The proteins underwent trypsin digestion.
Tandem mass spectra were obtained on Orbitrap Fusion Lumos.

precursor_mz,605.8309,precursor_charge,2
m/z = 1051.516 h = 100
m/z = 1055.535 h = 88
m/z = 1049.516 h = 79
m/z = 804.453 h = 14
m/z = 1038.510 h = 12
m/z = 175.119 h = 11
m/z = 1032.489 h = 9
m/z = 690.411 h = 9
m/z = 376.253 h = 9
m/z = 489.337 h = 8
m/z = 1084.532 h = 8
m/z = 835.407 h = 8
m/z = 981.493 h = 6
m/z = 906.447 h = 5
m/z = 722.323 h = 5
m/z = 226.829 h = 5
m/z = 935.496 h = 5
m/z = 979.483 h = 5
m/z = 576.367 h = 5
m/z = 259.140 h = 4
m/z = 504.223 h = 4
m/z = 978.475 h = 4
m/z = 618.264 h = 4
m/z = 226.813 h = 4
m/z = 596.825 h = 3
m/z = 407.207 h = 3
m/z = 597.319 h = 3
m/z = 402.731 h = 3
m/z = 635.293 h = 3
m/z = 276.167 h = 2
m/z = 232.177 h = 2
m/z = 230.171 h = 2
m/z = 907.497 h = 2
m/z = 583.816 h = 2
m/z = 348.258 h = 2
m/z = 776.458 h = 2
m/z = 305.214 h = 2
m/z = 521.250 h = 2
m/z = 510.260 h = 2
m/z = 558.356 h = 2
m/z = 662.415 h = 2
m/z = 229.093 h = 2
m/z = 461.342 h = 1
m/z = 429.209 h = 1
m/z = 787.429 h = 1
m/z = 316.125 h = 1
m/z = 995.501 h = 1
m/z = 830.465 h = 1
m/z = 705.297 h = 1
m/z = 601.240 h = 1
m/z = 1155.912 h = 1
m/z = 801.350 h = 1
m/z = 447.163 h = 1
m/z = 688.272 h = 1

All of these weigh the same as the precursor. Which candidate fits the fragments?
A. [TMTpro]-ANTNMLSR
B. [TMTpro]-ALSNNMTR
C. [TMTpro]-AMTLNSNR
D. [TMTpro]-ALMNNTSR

It is B, [TMTpro]-ALSNNMTR. Matched b and y ions stand at 3 for A, 13 for B, 3 for C and 5 for D.

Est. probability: 0.99
Fragment assignments: {"y1": 175.119, "y2-17": 259.140, "y2": 276.167, "tag ion": 305.214, "internal-SNN": 316.125, "a1": 348.258, "b1": 376.253, "y3": 407.207, "internal-LSNN": 429.209, "internal-SNNM": 447.163, "a2": 461.342, "b2": 489.337, "y4-17": 504.223, "y4": 521.250, "b3-18": 558.356, "b3": 576.367, "precursor-18^2+": 596.825, "precursor-17^2+": 597.319, "y5-17": 618.264, "y5": 635.293, "a4": 662.415, "b4": 690.411, "y6-17": 705.297, "y6": 722.323, "a5": 776.458, "b5-17": 787.429, "b5": 804.453, "y7": 835.407, "a6": 907.497, "b6": 935.496}